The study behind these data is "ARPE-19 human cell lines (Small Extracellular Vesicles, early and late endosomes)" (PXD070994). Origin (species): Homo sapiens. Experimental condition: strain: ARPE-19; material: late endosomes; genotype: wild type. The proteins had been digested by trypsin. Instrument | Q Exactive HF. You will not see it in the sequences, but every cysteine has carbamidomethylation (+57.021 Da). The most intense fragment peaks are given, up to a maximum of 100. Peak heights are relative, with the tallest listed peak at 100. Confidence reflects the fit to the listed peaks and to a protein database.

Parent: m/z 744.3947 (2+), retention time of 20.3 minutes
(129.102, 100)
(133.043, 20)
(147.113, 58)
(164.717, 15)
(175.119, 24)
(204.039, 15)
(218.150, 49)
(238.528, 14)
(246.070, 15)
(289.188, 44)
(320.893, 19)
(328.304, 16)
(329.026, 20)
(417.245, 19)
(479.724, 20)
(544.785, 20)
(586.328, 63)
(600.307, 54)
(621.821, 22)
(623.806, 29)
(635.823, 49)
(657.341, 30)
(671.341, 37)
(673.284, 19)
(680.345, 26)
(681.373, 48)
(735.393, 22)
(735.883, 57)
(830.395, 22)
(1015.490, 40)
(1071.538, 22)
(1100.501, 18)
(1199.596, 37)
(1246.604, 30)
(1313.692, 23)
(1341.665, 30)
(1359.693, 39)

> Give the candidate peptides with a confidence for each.
KLEDDRNSLQAAK
Confidence: 0.98
Alternative assignments: none

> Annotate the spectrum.
y1 +K: 147.113
y2 +A: 218.150
y3 +A: 289.188
y4 +Q: 417.245
y11: 1246.604
y11^2+: 623.806
y12 +L: 1359.693
y12^2+: 680.345
b8^2+: 479.724
b9 +L: 1071.538
b10 +Q: 1199.596
b10^2+: 600.307
b11^2+ +A: 635.823
b12 +A: 1341.665
b12^2+: 671.341
y1-18: 129.102
precursor-18^2+: 735.393
precursor-17^2+: 735.883

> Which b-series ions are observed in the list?
b8, b9, b10, b11 and b12.

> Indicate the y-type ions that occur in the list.
y1, y2, y3, y4, y11 and y12.